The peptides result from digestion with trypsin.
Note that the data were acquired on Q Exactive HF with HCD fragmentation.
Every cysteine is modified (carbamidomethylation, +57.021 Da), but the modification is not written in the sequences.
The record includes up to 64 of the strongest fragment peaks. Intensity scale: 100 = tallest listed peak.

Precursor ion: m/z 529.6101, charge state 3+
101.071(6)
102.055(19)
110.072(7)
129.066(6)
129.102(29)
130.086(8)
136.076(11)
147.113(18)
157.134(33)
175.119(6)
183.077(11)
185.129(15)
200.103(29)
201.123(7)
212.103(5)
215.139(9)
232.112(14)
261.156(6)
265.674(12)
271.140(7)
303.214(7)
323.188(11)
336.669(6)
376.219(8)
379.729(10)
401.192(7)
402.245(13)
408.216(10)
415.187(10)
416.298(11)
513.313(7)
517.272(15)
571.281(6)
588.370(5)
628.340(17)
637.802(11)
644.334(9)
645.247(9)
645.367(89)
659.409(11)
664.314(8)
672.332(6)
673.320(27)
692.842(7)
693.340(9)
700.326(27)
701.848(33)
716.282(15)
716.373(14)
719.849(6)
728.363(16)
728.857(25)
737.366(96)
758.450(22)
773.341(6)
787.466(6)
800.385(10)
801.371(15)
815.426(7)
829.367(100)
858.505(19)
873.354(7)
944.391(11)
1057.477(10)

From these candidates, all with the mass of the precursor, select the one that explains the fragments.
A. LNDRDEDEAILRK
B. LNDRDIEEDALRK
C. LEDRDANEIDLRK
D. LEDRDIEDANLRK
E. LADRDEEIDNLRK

It's E: LADRDEEIDNLRK. Matched b and y ion counts: 4 for A, 4 for B, 5 for C, 6 for D and 17 for E.

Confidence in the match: 99%
What each peak is: b7 at 829.367, y12²⁺ at 737.366, y5 at 645.367, y11²⁺ at 701.848, a2 at 157.134, y1-H2O at 129.102, b6 at 700.326, y12-NH3²⁺ at 728.857, y6 at 758.450, imm(E) at 102.055, y1 at 147.113, y5-NH3 at 628.340, y12-H2O²⁺ at 728.363, a7 at 801.371, b2 at 185.129, y4²⁺ at 265.674, y3 at 416.298, y5²⁺ at 323.188, b7²⁺ at 415.187, y6²⁺ at 379.729, b9 at 1057.477, y11-NH3²⁺ at 693.340, y10²⁺ at 644.334, y1-NH3 at 130.086, y11-H2O²⁺ at 692.842, y4-NH3 at 513.313, y2 at 303.214, a6 at 672.332, b5 at 571.281